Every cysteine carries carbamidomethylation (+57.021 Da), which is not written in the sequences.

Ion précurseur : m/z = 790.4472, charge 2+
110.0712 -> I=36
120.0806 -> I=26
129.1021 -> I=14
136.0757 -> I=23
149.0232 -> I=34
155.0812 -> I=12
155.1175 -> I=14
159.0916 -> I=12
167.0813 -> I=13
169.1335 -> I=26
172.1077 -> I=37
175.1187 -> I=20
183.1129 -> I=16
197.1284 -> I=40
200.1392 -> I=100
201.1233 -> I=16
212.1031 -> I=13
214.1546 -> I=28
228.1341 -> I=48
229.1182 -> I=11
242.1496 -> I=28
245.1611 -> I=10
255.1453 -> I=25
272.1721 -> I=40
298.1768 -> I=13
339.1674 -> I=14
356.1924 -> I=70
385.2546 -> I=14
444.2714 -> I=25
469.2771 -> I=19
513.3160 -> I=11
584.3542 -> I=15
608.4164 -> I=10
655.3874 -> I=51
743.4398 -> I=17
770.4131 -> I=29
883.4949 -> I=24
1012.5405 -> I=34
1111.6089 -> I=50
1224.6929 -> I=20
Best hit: NIQIVELDAAQLPR, confident
PTMs: none; Calculated mass: 1578.8730 Da; Precursor error: +4.4 ppm; Bonds covered: 12 of 13; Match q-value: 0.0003; Neutral mass: 1578.880 Da
Identified fragments: y(1) = 175.1187; a(2) = 200.1392; int. VE-28 = 201.1233; int. IQ-28 = 214.1546; b(2) = 228.1341; int. VE = 229.1182; int. IQ = 242.1496; y(2)-17 = 255.1453; y(2) = 272.1721; b(3)-17 = 339.1674; b(3) = 356.1924; y(3) = 385.2546; b(4) = 469.2771; y(4) = 513.3160; y(5) = 584.3542; y(6) = 655.3874; y(7) = 770.4131; y(8) = 883.4949; y(9) = 1012.5405; y(10) = 1111.6089; y(11) = 1224.6929

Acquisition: Protein digestion was performed with trypsin. Note that the data were acquired on Q Exactive with HCD fragmentation.